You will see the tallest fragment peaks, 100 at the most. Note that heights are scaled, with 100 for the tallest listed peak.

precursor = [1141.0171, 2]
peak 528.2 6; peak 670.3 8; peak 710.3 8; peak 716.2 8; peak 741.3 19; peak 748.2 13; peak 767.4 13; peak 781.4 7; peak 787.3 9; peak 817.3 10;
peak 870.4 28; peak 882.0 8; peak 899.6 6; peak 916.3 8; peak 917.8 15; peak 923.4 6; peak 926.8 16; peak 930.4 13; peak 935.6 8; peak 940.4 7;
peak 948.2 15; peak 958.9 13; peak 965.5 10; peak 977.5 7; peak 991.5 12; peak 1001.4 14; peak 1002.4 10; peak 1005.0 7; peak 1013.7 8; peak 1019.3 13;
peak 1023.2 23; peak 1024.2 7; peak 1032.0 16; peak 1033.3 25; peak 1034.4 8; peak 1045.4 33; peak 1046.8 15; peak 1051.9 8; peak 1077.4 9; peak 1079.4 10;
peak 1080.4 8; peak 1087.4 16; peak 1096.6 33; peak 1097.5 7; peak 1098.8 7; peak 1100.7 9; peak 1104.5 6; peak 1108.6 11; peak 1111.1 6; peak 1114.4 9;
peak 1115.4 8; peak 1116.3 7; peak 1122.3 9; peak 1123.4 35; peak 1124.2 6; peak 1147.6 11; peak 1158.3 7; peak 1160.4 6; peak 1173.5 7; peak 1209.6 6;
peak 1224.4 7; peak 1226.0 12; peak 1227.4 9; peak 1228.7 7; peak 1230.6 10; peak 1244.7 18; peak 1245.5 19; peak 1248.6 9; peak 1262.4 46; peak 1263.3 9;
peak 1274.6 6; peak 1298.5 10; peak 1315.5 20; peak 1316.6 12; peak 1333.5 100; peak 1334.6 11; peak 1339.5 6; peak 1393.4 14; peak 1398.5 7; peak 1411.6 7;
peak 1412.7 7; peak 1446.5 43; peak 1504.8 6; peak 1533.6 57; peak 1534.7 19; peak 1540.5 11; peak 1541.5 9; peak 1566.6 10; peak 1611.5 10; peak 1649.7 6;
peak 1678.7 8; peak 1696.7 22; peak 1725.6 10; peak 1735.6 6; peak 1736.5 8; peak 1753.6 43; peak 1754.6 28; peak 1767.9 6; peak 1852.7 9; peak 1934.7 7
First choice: ALDEVGYSIAQTYEANHAEEA [0.99]
Modifications: none
Monoisotopic mass: 2280.0182 Da
Precursor mass error: +0.6 ppm
Matched intensity: 54%
Bonds covered: 13 of 20
Precursor neutral mass: 2280.020 Da
Peptide ends: one end was not made by the enzyme
Assignments:
b5 528.2
y7 741.3
b7 748.2
y14^2 767.4
b8-H2O 817.3
y8 870.4
y17^2 926.8
b9-H2O 930.4
b9 948.2
b10-H2O 1001.4
b10-H2O iso1 1002.4
b10 1019.3
b19^2 1032.0
y9 1033.3
y9 iso1 1034.4
b20^2 or y20-H2O^2 1096.6
b11 1147.6
b12 1248.6
y11 1262.4
y11 iso1 1263.3
y12-H2O 1315.5
y12-H2O iso1 1316.6
y12 1333.5
y12 iso1 1334.6
b13 1411.6
b13 iso1 1412.7
y13 1446.5
y14 1533.6
y14 iso1 1534.7
y15-H2O 1678.7
y15 1696.7
b16 1725.6
y16-H2O 1735.6
y16 1753.6
y16 iso1 1754.6
y17 1852.7

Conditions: Proteins were cut into peptides with trypsin. The spectra come from LTQ Orbitrap Velos, and fragmentation was by CID. Fragment m/z values are accurate only to about 0.5.